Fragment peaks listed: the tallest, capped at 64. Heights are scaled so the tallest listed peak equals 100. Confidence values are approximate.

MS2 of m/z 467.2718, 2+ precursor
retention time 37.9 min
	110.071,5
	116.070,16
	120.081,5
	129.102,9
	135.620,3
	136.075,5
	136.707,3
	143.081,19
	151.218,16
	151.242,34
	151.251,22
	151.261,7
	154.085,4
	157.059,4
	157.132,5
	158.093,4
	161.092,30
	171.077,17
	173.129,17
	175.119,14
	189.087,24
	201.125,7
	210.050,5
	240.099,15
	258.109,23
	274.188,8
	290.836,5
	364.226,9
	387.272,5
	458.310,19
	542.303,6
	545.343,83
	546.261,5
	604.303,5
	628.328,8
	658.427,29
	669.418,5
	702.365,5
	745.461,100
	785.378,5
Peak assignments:
y1-NH3	158.093
a2	161.092
b2-H2O	171.077
internal SL-CO	173.129
y1	175.119
b2	189.087
internal SL	201.125
b3-H2O	258.109
y2	274.188
y7-H2O++	364.226
y3	387.272
y4	458.310
y5	545.343
y6	658.427
y7	745.461
Best candidate: STSLSALVR, probability 0.99
Mods: none
Chemical formula: C39H72N12O14
Intensity explained: 64%
Organism: Homo sapiens
Observed mass: 932.529 Da

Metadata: Taxon: Homo sapiens. The sample: strain: HAP1; material: cells; genotype: ADO knockout, transfected with JUNB-FLAG plasmid; health: chronic myelogenous leukemia derived cell line; treatment: non-targeting control siRNA; dose: 25 nM siRNA; medium: IMDM; extract: JUNB-FLAG immunoprecipitation (Flag-Trap), Arg-C digest. Precursors were fragmented using HCD; instrument: Orbitrap Eclipse.